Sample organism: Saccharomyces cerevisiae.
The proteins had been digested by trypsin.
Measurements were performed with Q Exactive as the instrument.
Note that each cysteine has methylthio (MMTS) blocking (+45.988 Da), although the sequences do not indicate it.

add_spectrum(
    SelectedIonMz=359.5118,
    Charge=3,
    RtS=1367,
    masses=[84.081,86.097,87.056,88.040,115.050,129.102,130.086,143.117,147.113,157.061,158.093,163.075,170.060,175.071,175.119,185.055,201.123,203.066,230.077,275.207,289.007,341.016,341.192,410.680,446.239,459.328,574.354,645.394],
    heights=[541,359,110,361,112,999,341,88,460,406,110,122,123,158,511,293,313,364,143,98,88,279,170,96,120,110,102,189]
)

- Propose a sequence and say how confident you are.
  SDDNADALKK - 99%

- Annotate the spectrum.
  84.081 immonium K-NH3 | 86.097 immonium L/I | 87.056 immonium N | 88.040 immonium D | 129.102 y1-H2O | 130.086 y1-NH3 | 147.113 y1 | 175.071 a2 | 185.055 b2-H2O | 203.066 b2 | 275.207 y2 | 459.328 y4 | 574.354 y5 | 645.394 y6

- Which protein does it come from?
  Adenylate kinase (ADK1, P07170), residues 168 to 177.

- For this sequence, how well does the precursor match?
  The calculated m/z equals 359.5121; accordingly, the error equals -0.9 ppm.

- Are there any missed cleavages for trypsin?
  Total missed: 1 (after K9).

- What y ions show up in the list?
  y1, y2, y4, y5 and y6.